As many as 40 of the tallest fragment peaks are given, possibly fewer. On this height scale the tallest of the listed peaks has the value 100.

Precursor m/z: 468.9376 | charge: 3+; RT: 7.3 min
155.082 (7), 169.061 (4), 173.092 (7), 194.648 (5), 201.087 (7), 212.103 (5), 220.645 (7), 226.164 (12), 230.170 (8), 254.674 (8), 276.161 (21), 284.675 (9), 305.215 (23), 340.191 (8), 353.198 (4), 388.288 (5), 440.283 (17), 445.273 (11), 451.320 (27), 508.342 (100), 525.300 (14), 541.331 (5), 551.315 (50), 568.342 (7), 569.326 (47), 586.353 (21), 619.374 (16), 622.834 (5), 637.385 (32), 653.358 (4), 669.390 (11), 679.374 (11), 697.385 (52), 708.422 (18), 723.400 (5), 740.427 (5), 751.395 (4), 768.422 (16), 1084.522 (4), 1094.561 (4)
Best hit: (+304.21)-YTQAEGK(+304.21) (confident, 98%)
PTMs: a TMTpro tag on the N-terminus and a TMTpro tag on K7; Monoisotopic mass: 1403.7906 Da; Precursor error: +0.3 ppm; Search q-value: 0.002; Source protein: Acylphosphatase-1 (Acyp1, P56376); Taxon: Mus musculus; Order taken from the database: Y1-T2
Ions assigned: {"173.092": "internal AE-CO", "201.087": "internal AE", "226.164": "y1^2+", "254.674": "y2^2+", "305.215": "whole tag", "440.283": "a1", "451.320": "y1", "508.342": "y2", "541.331": "a2", "551.315": "b2-H2O", "569.326": "b2", "619.374": "y3-H2O", "637.385": "y3", "669.390": "a3", "679.374": "b3-H2O", "697.385": "b3", "708.422": "y4", "740.427": "a4", "751.395": "b4-NH3", "768.422": "b4"}

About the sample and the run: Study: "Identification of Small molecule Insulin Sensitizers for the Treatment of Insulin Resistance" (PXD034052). The specimen is from Mus musculus. Sample details: multiplex: pooled TMTpro-16plex channels of mixed experimental conditions. Proteolysis was carried out with trypsin. Instrument = Orbitrap Eclipse; fragmentation = HCD.